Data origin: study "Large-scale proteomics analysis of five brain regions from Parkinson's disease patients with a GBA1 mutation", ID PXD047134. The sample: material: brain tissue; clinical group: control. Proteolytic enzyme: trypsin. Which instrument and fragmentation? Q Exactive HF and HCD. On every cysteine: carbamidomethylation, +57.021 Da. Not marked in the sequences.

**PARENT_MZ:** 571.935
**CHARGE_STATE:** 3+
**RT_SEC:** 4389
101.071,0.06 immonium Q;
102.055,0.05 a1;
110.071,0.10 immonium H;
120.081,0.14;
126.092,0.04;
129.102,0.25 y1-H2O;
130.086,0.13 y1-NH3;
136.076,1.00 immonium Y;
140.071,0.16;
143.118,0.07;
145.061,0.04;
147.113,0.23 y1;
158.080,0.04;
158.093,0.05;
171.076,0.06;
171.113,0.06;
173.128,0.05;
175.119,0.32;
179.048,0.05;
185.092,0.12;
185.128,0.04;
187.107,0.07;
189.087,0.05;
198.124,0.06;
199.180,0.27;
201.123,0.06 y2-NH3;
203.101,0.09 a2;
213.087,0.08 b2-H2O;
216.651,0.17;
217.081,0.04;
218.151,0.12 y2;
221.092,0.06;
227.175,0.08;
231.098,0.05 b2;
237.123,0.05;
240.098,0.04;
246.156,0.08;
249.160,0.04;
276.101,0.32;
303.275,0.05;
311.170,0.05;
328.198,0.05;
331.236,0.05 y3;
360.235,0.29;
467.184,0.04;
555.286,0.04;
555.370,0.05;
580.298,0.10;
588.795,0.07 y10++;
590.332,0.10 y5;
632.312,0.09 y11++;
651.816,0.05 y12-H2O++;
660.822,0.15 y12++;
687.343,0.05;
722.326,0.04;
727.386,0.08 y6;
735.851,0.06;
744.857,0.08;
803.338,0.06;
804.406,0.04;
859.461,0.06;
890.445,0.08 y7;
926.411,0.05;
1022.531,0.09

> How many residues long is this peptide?
The peptide is 15 residues long.

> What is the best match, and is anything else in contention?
{"ETYGSGTQYHMQLAK": "almost certain, 99%"}

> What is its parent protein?
Vacuolar protein-sorting-associated protein 36 (VPS36, Q86VN1), residues 233 to 247.

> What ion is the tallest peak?
It is immonium Y at m/z 136.076: the immonium ion of tyrosine.

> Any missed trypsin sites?
No, none.

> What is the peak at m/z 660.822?
For m/z 660.822, the assignment is y12++: the last 12 residues (GSGTQYHMQLAK), charge 2+.